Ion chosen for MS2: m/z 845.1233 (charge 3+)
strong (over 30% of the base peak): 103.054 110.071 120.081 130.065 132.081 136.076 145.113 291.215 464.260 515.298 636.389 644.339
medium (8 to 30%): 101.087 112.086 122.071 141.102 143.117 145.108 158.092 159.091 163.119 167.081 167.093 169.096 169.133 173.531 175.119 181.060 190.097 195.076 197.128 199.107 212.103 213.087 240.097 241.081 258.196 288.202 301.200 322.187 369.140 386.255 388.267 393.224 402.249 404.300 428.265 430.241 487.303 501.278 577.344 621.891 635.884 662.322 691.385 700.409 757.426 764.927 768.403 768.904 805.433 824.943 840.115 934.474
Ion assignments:
y1 +R	175.12
y2 +F	322.19
y3 +A	393.22
y4 +A	464.26
y5 +L	577.34
y6 +N	691.39
y7 +N	805.43
y8 +E	934.47
y12²⁺	768.40
y13²⁺ +L	824.94
b1 +[+144.1021]-L	258.20
b2 +Q	386.26
b3 +E	515.30
b4 +E	644.34
b5 +I	757.43
b8²⁺ +QLK[+144.1021]	635.88
b9²⁺ +E	700.41
b10²⁺ +E	764.93
y1-NH3	158.09
a3	487.30
immonium R-NH3	112.09
immonium F	120.08
intact tag	145.11
b8²⁺ isotope	636.39
y12²⁺ isotope	768.90
Peptide: [+144.1021]-LQEEIQLK[+144.1021]EEAENNLAAFR, probability 99%
Molecular formula: C105[13C]6H181N29[15N]2O36; Calculated mass: 2532.3428 Da; Precursor error: +2.1 ppm; Share of listed intensity explained: 45%; Bonds covered: 18 of 18; Source protein: Desmin (DES, P17661); Taxon: Homo sapiens

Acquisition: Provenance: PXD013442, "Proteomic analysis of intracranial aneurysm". Source organism: Homo sapiens. Sample conditions: material: brain vessel tissue; groups in itraq mix: control and three intracranial aneurysm subgroups (pooled). Digestion of the proteins employed trypsin. Spectra from LTQ Orbitrap, fragmentation method HCD.